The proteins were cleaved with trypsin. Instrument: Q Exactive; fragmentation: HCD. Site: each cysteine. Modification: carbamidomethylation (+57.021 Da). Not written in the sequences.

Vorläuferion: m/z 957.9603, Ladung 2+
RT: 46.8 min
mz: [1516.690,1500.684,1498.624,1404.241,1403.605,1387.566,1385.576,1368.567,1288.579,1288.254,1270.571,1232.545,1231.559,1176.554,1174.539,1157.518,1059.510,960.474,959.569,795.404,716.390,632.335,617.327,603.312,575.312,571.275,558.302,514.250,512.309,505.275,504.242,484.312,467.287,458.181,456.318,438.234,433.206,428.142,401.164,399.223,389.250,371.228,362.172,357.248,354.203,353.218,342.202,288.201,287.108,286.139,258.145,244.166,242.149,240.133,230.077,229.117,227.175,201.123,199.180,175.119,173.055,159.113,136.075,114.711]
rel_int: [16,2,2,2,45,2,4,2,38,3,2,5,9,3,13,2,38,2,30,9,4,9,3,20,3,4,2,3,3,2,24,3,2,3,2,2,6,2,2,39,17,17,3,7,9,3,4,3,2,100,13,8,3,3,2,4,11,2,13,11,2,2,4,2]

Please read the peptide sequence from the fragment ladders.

Since the precursor at m/z 957.9603 has charge 2+, its neutral mass is 1913.906 Da.

Reading from the C-terminal end, the y series starts at water plus a proton (19.018):
y1 175.119: +156.101 = R
y2 288.201: +113.082 = L/I
y3 389.250: +101.049 = T
y5 632.335: +243.085 = a gap that may be D + Q, or E + N, or G + W (this step gives no order)
y6 795.404: +163.069 = Y
y8 1059.510: +264.106 = a gap that may be T + Y (this step gives no order)
y9 1174.539: +115.029 = possibly D
y10 1231.559: +57.020 = G
y11 1288.579: +57.020 = G
y12 1403.605: +115.026 = D
y13 1516.690: +113.085 = L/I
Gap from the last y ion to MH+: 398.22 = an unassigned stretch

Reading from the N-terminal end, the b series starts at a proton (1.007):
b2 173.055: +172.048 = a gap that may be D + G (this step gives no order)
b3 286.139: +113.084 = L/I
b4 399.223: +113.084 = L/I
b5 512.309: +113.086 = L/I

The steps fix [172.048 Da]LLLDGG[115.029 Da][264.106 Da]Y[243.085 Da]TLR, where a mass stands for residues that they leave open. Leu and Ile weigh the same, so both are written L.

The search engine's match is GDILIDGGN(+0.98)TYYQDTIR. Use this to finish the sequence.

- GD: calculated 172.048, observed 172.048
- N(+0.98): calculated 115.027, observed 115.029
- TY: calculated 264.111, observed 264.106
- QD: calculated 243.086, observed 243.085
Peptide mass: 1913.901 Da (calculated).

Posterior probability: 99%
What each peak is: 286.139 b3; 1403.605 y12; 399.223 b4; 1059.510 y8; 1288.579 y11; 389.250 y3; 371.228 a4; 1516.690 y13; 199.180 internal-IL-CO; 1174.539 y9; 258.145 a3; 175.119 y1; 227.175 internal-IL; 1231.559 y10; 632.335 y5; 795.404 y6; 342.202 internal-DIL; 136.075 imm Y; 229.117 internal-DI; 288.201 y2; 484.312 a5; 512.309 b5; 1270.571 y11-H2O; 1157.518 y9-NH3; 173.055 b2; 201.123 internal-DI-CO; 230.077 internal-DGG